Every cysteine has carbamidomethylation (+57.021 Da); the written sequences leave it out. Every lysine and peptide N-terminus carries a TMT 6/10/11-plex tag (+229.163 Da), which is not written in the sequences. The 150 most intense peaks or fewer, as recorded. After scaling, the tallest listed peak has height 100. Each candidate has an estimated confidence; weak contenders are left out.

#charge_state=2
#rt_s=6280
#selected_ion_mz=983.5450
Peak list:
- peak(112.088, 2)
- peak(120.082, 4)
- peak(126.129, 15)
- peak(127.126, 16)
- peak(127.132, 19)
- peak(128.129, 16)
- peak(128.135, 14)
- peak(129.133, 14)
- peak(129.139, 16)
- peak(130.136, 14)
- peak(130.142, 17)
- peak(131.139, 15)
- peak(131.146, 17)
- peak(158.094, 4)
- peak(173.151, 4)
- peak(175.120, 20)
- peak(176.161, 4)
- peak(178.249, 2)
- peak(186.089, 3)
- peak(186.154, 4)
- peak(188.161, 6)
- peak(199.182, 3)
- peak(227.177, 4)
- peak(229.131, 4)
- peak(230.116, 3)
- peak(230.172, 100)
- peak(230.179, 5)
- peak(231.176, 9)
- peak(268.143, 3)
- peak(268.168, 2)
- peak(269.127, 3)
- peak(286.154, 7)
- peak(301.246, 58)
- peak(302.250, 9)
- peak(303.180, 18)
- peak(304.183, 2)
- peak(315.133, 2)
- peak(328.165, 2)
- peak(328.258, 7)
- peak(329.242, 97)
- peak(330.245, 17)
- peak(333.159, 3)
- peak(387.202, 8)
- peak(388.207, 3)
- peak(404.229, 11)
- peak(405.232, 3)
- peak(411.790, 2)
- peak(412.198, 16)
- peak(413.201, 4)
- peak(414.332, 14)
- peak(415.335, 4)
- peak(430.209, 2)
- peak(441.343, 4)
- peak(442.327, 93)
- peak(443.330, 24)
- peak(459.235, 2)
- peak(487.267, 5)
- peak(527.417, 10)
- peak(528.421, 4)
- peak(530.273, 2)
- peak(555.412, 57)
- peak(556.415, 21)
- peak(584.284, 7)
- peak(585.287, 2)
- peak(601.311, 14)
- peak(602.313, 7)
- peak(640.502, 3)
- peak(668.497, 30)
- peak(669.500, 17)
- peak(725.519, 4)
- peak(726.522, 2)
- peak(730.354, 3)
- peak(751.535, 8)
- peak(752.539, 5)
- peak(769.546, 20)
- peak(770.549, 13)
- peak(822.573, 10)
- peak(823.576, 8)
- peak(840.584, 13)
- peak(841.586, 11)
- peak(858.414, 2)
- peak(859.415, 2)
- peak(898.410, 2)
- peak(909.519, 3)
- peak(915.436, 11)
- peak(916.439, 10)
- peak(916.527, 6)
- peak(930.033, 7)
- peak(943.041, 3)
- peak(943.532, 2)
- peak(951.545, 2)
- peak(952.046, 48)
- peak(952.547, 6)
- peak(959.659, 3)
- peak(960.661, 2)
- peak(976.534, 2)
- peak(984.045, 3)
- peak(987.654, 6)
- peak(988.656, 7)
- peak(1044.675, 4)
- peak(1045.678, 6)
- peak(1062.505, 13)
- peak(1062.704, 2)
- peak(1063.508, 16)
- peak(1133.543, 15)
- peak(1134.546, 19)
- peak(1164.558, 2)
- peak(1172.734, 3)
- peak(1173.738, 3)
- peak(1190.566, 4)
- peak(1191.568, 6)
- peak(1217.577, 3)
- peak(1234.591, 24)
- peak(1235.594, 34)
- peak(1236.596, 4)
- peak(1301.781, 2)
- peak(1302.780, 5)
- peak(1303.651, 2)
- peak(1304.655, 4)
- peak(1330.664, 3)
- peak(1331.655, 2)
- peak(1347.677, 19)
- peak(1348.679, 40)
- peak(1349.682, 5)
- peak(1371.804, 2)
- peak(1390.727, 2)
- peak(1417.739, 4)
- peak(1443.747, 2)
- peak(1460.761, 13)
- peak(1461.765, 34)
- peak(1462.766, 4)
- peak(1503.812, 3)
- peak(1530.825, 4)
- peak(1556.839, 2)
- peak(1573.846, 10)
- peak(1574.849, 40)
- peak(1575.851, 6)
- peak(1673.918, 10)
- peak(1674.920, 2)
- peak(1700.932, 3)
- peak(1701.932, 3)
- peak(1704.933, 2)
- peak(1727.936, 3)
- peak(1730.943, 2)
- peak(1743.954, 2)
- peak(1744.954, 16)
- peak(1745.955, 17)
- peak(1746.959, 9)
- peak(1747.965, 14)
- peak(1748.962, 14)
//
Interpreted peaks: 175.120 y1 | 303.180 y2 | 404.229 y3 | 329.242 b1 | 442.327 b2 | 555.412 b3 | 668.497 b4 | 769.546 b5 | 840.584 b6 | 987.654 b7 | 1044.675 b8 | 1172.734 b9 | 1301.781 b10 | 158.094 y1-17 | 286.154 y2-17 | 387.202 y3-17 | 487.267 y4-64 | 601.311 y5-64 | 730.354 y6-64 | 858.414 y7-64 | 915.436 y8-64 | 1062.505 y9-64 | 1133.543 y10-64 | 1234.591 y11-64 | 1347.677 y12-64 | 1460.761 y13-64 | 1573.846 y14-64 | 751.535 b5-18 | 822.573 b6-18 | 301.246 a1 | 414.332 a2 | 527.417 a3 | 640.502 a4 | 959.659 a7 | 951.545 precursor-64(2+) | 186.089 internal GQ | 199.182 internal II-28 | 227.177 internal II | 230.116 internal TQ | 315.133 internal GQE | 333.159 internal FGQ | 112.088 immonium R-17 | 120.082 immonium F | 230.172 tag ion | 126.129 reporter ion | 127.126 reporter ion | 127.132 reporter ion | 128.129 reporter ion | 128.135 reporter ion | 129.133 reporter ion | 129.139 reporter ion | 130.136 reporter ion | 130.142 reporter ion | 131.139 reporter ion | 131.146 reporter ion | 231.176 tag ion+i | 302.250 a1+i | 304.183 y2+i | 330.245 b1+i | 388.207 y3-17+i | 405.232 y3+i | 415.335 a2+i | 443.330 b2+i | 528.421 a3+i | 556.415 b3+i | 602.313 y5-64+i | 669.500 b4+i | 752.539 b5-18+i | 770.549 b5+i | 823.576 b6-18+i | 841.586 b6+i | 859.415 y7-64+i | 916.439 y8-64+i | 960.661 a7+i | 988.656 b7+i | 1063.508 y9-64+i | 1134.546 y10-64+i | 1173.738 b9+i | 1235.594 y11-64+i | 1236.596 y11-64+2i
Interpretation: VIILTAFGQENM(+15.99)TQR
Conf.: 99%
PTMs: oxidation on M12
Theoretical neutral mass: 1965.0556 Da
Intensity explained: 72%
Bonds covered: 13 of 14
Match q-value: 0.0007
Taxon: Desulfitobacterium hafniense
Measured neutral mass: 1965.075 Da
Residues the ladder does not order: N11-M12

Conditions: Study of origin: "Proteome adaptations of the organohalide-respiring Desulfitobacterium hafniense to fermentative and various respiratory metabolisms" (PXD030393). Taxon: Desulfitobacterium hafniense DCB-2. Conditions of this sample: strain: DCB-2; material: cells; extract: OFF-Gel peptide fraction; fraction: 07. Proteolysis: trypsin. Acquired on Orbitrap Fusion Lumos with HCD.